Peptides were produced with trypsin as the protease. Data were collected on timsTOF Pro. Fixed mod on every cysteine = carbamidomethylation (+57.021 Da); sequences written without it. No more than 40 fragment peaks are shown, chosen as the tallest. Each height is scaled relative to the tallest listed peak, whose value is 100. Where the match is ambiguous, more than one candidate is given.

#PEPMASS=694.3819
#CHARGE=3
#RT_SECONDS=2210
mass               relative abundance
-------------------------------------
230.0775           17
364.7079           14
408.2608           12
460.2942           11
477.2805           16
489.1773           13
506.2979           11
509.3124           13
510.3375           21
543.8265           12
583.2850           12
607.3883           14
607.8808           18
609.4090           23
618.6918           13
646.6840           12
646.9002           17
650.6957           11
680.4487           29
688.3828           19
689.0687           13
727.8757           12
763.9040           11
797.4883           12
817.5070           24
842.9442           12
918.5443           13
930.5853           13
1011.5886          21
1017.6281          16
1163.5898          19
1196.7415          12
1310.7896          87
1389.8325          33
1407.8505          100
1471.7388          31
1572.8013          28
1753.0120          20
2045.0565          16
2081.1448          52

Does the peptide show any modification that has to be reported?
No modifications to list.

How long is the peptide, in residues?
19 residues.

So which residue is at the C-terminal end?
Lysine, i.e. K.

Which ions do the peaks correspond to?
[(510.3375, "y(4)"), (609.4090, "y(5)"), (680.4487, "y(6)"), (817.5070, "y(7)"), (918.5443, "y(8)"), (1017.6281, "y(9)"), (509.3124, "y(9)²⁺"), (1310.7896, "y(12)"), (1407.8505, "y(13)"), (1753.0120, "y(16)"), (230.0775, "b(2)"), (489.1773, "b(4)"), (1163.5898, "b(11)"), (842.9442, "b(16)²⁺"), (646.9002, "y(12)-H2O²⁺"), (1389.8325, "y(13)-H2O"), (727.8757, "b(14)-H2O²⁺"), (688.3828, "prec-H2O³⁺"), (2081.1448, "prec")]

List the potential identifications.
1. DNVCGKPPPVVTHAVIIHK: 99%

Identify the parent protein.
Complement factor H-like (LOC115170075, A0A674CVR4, Salmo trutta), residues 155 to 173.